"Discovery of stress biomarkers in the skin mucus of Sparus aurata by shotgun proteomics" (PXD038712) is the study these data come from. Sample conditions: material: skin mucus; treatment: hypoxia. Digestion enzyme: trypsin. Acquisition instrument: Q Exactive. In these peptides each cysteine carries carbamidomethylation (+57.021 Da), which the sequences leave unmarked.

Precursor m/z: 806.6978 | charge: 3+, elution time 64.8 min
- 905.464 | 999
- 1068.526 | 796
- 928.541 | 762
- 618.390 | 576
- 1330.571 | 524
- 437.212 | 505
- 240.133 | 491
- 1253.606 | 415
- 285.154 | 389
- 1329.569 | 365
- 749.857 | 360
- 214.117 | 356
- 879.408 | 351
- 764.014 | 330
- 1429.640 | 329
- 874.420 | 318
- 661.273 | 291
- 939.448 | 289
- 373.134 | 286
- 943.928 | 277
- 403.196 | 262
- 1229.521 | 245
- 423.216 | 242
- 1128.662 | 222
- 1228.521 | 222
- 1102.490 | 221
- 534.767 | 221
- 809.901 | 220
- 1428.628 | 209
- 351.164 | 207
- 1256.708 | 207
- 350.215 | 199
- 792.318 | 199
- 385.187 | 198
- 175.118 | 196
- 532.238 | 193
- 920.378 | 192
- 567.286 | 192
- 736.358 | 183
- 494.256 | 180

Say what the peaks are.
618.390 -> y5, 905.464 -> y8, 1068.526 -> y9, 534.767 -> y9^2, 1253.606 -> y11, 749.857 -> y14^2, 879.408 -> y16^2, 943.928 -> y17^2, 240.133 -> b2, 403.196 -> b3, 532.238 -> b4, 792.318 -> b6, 920.378 -> b7, 385.187 -> b3-H2O

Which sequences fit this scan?
(pyro)-QKYEEMQSSAGQYGDDLRTTK (99%)
Apparently also in the isolation window: VLHEAEGHIVTCETNTGEVYR (3+), giving 175.118 -> y1, 350.215 -> b3, 736.358 -> b7, 939.448 -> y8, 1228.521 -> y10, 1329.569 -> y11, 1428.628 -> y12